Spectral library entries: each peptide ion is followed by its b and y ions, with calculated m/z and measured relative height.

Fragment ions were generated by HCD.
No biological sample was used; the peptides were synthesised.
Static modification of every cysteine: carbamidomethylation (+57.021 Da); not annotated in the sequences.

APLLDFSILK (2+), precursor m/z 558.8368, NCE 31
147.113 = 33.7 (y1)
169.097 = 57.1 (b2)
260.197 = 23.0 (y2)
282.181 = 26.2 (b3)
373.281 = 14.1 (y3)
460.313 = 15.6 (y4)
523.318 = 92.2 (y9++)
607.381 = 37.1 (y5)
722.408 = 51.3 (y6)
835.492 = 100.0 (y7)
948.576 = 83.8 (y8)
1045.629 = 11.5 (y9)

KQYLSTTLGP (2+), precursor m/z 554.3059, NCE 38
116.071 = 93.3 (y1)
173.092 = 100.0 (y2)
257.161 = 3.4 (b2)
286.176 = 2.9 (y3)
420.224 = 4.9 (b3)
533.308 = 8.0 (b4)
620.340 = 3.0 (b5)
721.388 = 3.1 (b6)
822.436 = 6.9 (b7)
935.520 = 1.9 (b8)
992.541 = 1.5 (b9)

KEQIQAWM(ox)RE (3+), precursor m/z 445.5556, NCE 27
148.060 = 11.8 (y1)
193.605 = 0.9 (b3++)
226.102 = 1.1 (y3++)
250.147 = 2.6 (b4++)
258.145 = 5.2 (b2)
304.162 = 14.7 (y2)
314.177 = 19.5 (b5++)
319.142 = 24.3 (y4++)
349.695 = 4.8 (b6++)
354.660 = 11.0 (y5++)
386.203 = 57.3 (b3)
418.690 = 2.9 (y6++)
442.735 = 1.6 (b7++)
451.197 = 71.8 (y3)
475.232 = 1.4 (y7++)
499.287 = 84.3 (b4)
594.303 = 4.5 (b9++)
627.346 = 23.4 (b5)
637.276 = 86.5 (y4)
698.383 = 22.8 (b6)
708.313 = 100.0 (y5)
836.372 = 6.8 (y6)
884.462 = 1.1 (b7)

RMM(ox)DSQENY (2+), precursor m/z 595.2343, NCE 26
182.081 = 32.8 (y1)
296.124 = 38.5 (y2)
383.155 = 12.7 (b6++)
425.167 = 10.4 (y3)
435.184 = 12.2 (b3)
447.676 = 23.7 (b7++)
504.697 = 11.5 (b8++)
550.211 = 19.0 (b4)
637.243 = 21.5 (b5)
765.302 = 77.2 (b6)
894.344 = 100.0 (b7)
1008.387 = 44.1 (b8)

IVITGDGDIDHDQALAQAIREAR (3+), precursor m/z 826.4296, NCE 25
175.119 = 3.3 (y1)
213.160 = 55.2 (b2)
246.156 = 7.4 (y2)
326.244 = 15.2 (b3)
427.292 = 9.4 (b4)
599.340 = 3.0 (b6)
739.895 = 13.7 (y13++)
797.408 = 9.9 (y14++)
817.905 = 21.7 (b16++)
853.950 = 12.7 (y15++)
911.464 = 2.8 (y16++)
939.974 = 27.7 (y17++)
997.488 = 19.4 (y18++)
1025.999 = 73.4 (y19++)
1076.522 = 100.0 (y20++)
1116.566 = 9.1 (b21++)
1133.065 = 80.0 (y21++)